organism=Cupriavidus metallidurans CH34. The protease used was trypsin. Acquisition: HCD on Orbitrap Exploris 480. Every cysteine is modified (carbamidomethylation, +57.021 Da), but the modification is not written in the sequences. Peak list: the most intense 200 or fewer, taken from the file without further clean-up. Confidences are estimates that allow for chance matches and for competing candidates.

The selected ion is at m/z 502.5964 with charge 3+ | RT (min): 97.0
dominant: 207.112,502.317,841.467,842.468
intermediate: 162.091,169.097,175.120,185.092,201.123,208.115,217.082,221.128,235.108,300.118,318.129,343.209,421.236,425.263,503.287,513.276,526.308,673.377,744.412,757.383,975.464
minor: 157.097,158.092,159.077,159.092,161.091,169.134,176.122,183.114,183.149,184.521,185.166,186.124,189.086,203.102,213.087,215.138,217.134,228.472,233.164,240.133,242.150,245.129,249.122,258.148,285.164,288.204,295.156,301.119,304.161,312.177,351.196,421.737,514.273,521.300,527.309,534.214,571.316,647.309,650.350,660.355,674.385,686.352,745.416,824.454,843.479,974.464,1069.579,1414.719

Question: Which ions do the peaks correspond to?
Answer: 175.120 (y1 +R), 312.177 (y2 +H), 425.263 (y3 +L), 526.308 (y4 +T), 673.377 (y5 +F), 744.412 (y6 +A), 841.467 (y7 +P), 421.236 (y7^2), 1069.579 (y9 +DI), 235.108 (b2 +SF), 158.092 (y1-17), 534.214 (b5-18), 647.309 (b6-18), 207.112 (a2), 169.097 (internal PA), 185.092 (internal TT-18), 189.086 (internal TD-28), 203.102 (internal TT), 215.138 (internal TL), 217.082 (internal TD), 221.128 (internal FT-28), 249.122 (internal FT), 300.118 (internal TTD-18), 318.129 (internal TTD), 176.122 (y1 isotope), 208.115 (a2 isotope), 301.119 (internal TTD-18 isotope), 421.737 (y7^2 isotope), 527.309 (y4 isotope), 674.385 (y5 isotope), 745.416 (y6 isotope), 842.468 (y7 isotope)

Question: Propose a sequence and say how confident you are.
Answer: SFTTDIPAFTLHR
Reliability: 0.99

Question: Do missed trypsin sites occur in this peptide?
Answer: Missed cleavages: none.

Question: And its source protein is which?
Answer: N-Formylglutamate amidohydrolase (hutG1, Q1LJF3), residues 2 to 14.